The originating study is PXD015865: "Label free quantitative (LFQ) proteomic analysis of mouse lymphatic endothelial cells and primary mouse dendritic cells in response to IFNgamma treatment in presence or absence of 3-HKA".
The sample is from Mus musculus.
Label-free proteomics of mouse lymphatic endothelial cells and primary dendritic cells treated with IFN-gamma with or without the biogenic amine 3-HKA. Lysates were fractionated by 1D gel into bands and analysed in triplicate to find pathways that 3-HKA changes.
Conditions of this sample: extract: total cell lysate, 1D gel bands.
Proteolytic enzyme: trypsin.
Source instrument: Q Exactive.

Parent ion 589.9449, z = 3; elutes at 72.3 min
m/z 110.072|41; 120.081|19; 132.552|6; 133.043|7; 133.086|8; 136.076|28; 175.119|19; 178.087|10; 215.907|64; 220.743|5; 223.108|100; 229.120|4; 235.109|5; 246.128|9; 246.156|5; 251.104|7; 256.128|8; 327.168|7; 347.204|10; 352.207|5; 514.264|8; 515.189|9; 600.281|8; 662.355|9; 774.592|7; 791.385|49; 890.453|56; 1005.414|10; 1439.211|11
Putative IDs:
1) SYLDDFHVESIDTAR - firm
Calculated mass: 1766.8111 Da; Mass error: +1.0 ppm; Intensity explained: 68%; Bonds covered: 8 of 14; Observed mass: 1766.813 Da; Residues whose order the peaks leave open: S1-Y2, L3-F6, S10-D12
Peak assignments:
m/z 110.072|41 imm. H; 120.081|19 imm. F; 132.552|6 ?; 133.043|7 ?; 133.086|8 ?; 136.076|28 imm. Y; 175.119|19 y1; 178.087|10 ?; 215.907|64 ?; 220.743|5 ?; 223.108|100 a2; 229.120|4 internal LD; 235.109|5 ?; 246.128|9 ?; 246.156|5 y2; 251.104|7 b2; 256.128|8 ?; 327.168|7 ?; 347.204|10 y3; 352.207|5 ?; 514.264|8 y9²⁺; 515.189|9 internal DDFH; 600.281|8 ?; 662.355|9 y6; 774.592|7 ?; 791.385|49 y7; 890.453|56 y8; 1005.414|10 ?; 1439.211|11 ?